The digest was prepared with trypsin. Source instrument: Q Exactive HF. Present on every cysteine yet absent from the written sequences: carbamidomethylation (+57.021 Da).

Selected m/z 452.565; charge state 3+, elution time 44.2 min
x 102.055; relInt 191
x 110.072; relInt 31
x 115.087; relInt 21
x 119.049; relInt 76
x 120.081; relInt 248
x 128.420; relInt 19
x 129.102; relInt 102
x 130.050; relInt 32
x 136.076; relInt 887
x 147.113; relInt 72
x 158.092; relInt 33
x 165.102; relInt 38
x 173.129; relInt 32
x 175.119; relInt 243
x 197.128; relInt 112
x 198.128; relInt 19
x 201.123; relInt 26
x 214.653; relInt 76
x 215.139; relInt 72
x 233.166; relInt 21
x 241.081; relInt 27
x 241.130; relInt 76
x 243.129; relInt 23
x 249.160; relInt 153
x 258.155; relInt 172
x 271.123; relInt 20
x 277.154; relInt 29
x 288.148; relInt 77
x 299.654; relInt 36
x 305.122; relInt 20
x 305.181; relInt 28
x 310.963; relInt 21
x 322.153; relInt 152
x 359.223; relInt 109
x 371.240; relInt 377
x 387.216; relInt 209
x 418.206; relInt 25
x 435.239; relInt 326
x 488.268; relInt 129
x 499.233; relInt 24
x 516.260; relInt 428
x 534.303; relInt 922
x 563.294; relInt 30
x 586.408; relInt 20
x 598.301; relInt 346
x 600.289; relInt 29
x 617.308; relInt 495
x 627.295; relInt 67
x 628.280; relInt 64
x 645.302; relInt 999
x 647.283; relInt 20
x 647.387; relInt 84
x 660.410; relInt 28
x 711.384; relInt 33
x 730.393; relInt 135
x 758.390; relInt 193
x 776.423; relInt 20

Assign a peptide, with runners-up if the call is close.
RMVEEIYLM[Oxidation]R
Conf.: 0.99
Other candidates: none

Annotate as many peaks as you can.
{"y1 +R": 175.119, "y2 +M[Oxidation]": 322.153, "y3 +L": 435.239, "y4 +Y": 598.301, "y4^2": 299.654, "y5 +I": 711.384, "y9^2": 600.289, "b2 +RM": 288.148, "b3 +V": 387.216, "b4 +E": 516.260, "b5 +E": 645.302, "b6 +I": 758.390, "y1-NH3": 158.092, "y2-CH4SO": 258.155, "y3-CH4SO": 371.240, "y4-CH4SO": 534.303, "y5-CH4SO": 647.387, "b2-NH3": 271.123, "b4-NH3": 499.233, "b5-H2O": 627.295, "b5-NH3": 628.280, "a3": 359.223, "a5": 617.308, "a6": 730.393, "IY-CO internal": 249.160, "IY internal": 277.154, "E immonium": 102.055, "Y immonium": 136.076}

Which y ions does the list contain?
y1, y2, y3, y4, y5 and y9.

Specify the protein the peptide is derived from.
Fibrinogen C-terminal domain-containing protein (DPMN_008971, A0A9D4RXT6), residues 4 to 13.